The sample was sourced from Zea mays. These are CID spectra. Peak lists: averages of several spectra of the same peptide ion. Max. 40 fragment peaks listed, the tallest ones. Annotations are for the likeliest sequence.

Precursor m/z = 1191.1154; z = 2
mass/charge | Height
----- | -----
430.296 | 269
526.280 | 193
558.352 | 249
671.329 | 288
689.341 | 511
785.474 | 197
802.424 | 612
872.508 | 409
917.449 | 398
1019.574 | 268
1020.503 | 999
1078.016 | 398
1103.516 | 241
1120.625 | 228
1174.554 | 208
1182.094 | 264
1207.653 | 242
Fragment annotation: 430.296 is y4, 558.352 is y5, 785.474 is y7, 872.508 is y8, 1019.574 is y9, 1120.625 is y10, 1207.653 is y11, 1020.503 is y19^2+, 1078.016 is y20^2+, 526.280 is b5, 689.341 is b6, 802.424 is b7, 917.449 is b8, 1103.516 is b10, 1174.554 is b11, 671.329 is b6-18, 1182.094 is p-18^2+
Putative IDs:
#1 ILDPSYLDGEASTFSNLQGILK (confident)
Molecular formula: C107H169N25O36
Monoisotopic mass: 2380.2162 Da